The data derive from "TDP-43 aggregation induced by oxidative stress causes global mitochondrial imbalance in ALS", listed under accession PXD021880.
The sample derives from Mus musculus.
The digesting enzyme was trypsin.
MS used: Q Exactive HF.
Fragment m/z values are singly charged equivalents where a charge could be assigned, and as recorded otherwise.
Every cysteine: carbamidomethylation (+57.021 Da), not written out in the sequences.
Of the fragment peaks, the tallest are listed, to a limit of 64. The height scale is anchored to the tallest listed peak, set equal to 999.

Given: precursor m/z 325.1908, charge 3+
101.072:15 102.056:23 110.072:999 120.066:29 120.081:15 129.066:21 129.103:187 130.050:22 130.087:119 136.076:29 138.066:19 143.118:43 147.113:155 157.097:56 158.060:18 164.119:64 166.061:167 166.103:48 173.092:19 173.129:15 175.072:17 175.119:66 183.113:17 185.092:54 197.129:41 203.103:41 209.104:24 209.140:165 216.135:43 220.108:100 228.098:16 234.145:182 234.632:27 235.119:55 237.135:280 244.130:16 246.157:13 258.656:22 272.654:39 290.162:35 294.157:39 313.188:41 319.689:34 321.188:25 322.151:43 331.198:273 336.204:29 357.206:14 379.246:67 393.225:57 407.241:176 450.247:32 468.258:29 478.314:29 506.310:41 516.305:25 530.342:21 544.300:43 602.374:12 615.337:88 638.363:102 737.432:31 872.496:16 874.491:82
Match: VHVGIHPSK (99%)
Chemical formula: C44H72N14O11 | Mass error: +0.1 ppm | Share of listed intensity explained: 73% | Cleavages seen: 8 of 8 | Specificity: one end was not made by the enzyme | Order not shown by the fragments: none
Peak identities:
* 110.072 = imm. H
* 237.135 = b_2
* 331.198 = y_3
* 129.103 = y_1-H2O
* 234.145 = y_2
* 407.241 = internal HVGI
* 209.140 = a_2
* 147.113 = y_1
* 130.087 = y_1-NH3
* 638.363 = y_6
* 874.491 = y_8
* 393.225 = b_4
* 157.097 = y_3-H2O 2+
* 235.119 = internal HP
* 185.092 = internal PS
* 166.103 = y_3 2+
* 216.135 = y_2-H2O
* 322.151 = internal HPS
* 506.310 = b_5
* 313.188 = y_3-H2O
* 294.157 = internal HVG
* 319.689 = y_6 2+
* 450.247 = y_4-H2O
* 737.432 = y_7
* 468.258 = y_4
* 478.314 = a_5
* 336.204 = b_3
* 234.632 = y_4 2+